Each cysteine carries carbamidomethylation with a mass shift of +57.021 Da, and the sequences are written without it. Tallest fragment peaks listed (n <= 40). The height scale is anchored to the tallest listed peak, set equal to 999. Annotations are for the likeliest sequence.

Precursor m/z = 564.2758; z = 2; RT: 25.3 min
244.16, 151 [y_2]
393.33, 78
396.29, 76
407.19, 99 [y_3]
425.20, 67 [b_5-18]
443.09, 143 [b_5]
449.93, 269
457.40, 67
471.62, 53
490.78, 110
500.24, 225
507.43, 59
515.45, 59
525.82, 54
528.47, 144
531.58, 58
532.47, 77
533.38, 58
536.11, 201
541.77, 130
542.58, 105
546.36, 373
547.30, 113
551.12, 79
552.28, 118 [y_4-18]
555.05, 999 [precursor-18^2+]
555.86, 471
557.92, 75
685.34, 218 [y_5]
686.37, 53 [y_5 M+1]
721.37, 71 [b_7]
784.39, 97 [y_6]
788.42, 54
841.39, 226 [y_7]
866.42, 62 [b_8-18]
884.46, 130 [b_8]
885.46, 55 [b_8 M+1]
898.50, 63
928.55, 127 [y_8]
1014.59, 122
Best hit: AQSGVDYYPK (prob. 99%)
PTMs: none; Monoisotopic mass: 1126.5295 Da; Mass error: +6.7 ppm; Share of listed intensity explained: 45%; Cleavages seen: 6 of 9; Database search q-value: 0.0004; Neutral mass: 1126.537 Da; Specificity: one end was not made by the enzyme; Residues whose order the peaks leave open: A1-Q2, D6-Y7, P9-K10

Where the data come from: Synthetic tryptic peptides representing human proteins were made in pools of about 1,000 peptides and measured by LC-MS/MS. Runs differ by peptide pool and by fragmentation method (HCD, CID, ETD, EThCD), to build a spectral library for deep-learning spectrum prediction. The sample: run type: standard; material: synthetic tryptic peptide pool. Spectra from Orbitrap Fusion ETD, fragmentation method CID. Fragment m/z values are accurate only to about 0.5. Sample: chemically synthesised peptides.